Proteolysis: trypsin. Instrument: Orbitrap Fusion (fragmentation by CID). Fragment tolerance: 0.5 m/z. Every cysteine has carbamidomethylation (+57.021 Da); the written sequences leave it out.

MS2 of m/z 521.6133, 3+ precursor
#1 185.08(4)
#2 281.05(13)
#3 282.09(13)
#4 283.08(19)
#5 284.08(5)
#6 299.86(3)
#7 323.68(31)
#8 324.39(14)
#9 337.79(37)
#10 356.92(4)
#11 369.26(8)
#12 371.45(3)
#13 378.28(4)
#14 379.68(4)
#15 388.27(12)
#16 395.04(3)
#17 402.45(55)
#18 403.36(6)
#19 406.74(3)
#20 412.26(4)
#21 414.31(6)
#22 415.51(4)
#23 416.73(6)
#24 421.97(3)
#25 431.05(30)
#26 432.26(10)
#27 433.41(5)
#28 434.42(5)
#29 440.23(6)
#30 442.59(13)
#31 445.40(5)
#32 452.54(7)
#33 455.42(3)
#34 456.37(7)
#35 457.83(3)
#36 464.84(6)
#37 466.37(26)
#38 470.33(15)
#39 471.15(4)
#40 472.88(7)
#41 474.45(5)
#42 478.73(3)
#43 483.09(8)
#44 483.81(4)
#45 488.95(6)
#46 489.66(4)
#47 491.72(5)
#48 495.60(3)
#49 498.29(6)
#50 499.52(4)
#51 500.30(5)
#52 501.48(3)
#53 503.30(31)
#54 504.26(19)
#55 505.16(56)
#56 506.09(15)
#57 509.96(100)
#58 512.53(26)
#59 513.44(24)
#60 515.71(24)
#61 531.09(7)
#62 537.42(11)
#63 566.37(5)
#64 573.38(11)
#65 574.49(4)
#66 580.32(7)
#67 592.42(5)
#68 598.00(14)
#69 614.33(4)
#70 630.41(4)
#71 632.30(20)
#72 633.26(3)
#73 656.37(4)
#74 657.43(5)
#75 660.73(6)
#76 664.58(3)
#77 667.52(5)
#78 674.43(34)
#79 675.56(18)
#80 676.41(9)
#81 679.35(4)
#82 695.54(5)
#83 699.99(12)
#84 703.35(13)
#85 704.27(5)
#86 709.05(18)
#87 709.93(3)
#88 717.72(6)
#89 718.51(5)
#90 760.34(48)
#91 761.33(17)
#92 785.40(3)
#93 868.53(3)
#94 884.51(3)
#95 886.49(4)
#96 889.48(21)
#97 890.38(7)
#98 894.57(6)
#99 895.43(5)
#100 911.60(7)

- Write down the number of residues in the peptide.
  Its length is 14 residues.

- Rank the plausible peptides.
  VLRPAHEGAEAQER
Confidence: 99%
Runners-up: none found

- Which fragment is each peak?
  432.26 y3 | 503.30 y4 | 632.30 y5 | 703.35 y6 | 760.34 y7 | 889.48 y8 | 598.00 y11(2+) | 369.26 b3 | 466.37 b4 | 537.42 b5 | 674.43 b6 | 337.79 b6(2+) | 402.45 b7(2+) | 431.05 b8(2+) | 614.33 y5-H2O | 657.43 b6-NH3 | 515.71 parent-H2O(3+) | 633.26 y5 13C | 675.56 b6 13C | 704.27 y6 13C | 761.33 y7 13C | 890.38 y8 13C